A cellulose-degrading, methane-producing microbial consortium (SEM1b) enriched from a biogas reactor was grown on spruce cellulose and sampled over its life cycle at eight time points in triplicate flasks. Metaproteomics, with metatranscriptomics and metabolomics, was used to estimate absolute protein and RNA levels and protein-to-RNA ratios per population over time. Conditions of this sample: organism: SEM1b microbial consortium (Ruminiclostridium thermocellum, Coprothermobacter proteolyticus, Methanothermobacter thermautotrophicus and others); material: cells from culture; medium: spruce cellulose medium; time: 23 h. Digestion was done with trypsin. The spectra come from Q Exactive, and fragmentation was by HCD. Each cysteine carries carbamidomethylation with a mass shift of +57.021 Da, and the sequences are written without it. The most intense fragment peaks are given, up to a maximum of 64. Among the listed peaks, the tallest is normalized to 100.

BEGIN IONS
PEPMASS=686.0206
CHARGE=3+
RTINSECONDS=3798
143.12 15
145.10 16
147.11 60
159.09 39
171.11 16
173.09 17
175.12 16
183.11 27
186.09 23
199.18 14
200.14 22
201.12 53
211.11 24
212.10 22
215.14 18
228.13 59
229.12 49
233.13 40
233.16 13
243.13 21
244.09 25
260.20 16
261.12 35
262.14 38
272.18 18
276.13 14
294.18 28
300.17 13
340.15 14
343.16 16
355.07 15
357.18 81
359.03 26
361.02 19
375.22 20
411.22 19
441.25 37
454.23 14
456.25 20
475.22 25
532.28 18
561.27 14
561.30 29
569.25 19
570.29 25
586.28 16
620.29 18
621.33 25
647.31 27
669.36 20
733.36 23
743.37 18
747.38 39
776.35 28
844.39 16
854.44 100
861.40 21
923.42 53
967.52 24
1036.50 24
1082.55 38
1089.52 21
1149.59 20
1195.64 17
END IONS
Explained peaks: 147.11 y1, 294.18 y2, 441.25 y3, 570.29 y4, 669.36 y5, 854.44 y7, 967.52 y8, 1082.55 y9, 1195.64 y10, 173.09 b2, 586.28 b6, 861.40 b8, 1089.52 b10, 212.10 b3-18, 454.23 b5-18, 569.25 b6-17, 844.39 b8-17, 145.10 a2, 357.18 int. LEN
Suggested sequence: ATGLENFQIDIGQVEFFK (99%)
Calculated mass: 2055.0313 Da
Precursor error: +4.2 ppm
Matched intensity: 35%
Bond coverage: 11 of 17
Protein match: ATP phosphoribosyltransferase regulatory subunit (hisZ, A3DJE9)
Protein positions: 152-169
Residues the ladder does not order: A1-T2, G3-N6, F7-Q8, G12-Q13